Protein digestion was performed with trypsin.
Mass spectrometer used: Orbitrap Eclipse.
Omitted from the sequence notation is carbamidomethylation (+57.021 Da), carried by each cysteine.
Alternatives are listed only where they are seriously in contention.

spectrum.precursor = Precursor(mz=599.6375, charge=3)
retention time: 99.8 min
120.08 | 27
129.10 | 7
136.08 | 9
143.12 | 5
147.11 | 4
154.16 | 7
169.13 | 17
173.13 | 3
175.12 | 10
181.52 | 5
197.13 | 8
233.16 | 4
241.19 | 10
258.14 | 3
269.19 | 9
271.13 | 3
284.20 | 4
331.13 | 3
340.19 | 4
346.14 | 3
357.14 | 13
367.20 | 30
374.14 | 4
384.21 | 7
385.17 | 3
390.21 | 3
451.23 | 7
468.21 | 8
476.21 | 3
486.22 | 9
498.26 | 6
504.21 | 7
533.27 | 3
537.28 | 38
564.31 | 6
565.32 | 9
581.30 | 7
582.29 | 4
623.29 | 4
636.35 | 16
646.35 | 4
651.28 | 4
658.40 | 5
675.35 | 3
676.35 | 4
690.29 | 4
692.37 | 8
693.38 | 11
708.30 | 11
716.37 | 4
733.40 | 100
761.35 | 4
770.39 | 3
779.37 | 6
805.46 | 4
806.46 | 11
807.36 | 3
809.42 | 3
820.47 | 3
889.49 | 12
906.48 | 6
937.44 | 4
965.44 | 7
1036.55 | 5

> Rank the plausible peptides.
SGIPSGDFFGVPVFQSR [99%]

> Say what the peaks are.
733.40 y6+, 537.28 y4+, 367.20 y6++, 120.08 immonium F, 169.13 int VP-CO, 636.35 y5+, 357.14 int PSGD, 889.49 y8+, 175.12 y1+, 197.13 int VP, 965.44 b10+, 451.23 int FFGV, 504.21 int PSGDF, 1036.55 y9+, 716.37 y6-NH3+, 651.28 int PSGDFF, 761.35 b8+, 937.44 a10+, 390.21 y3+, 258.14 b3+, 770.39 y14++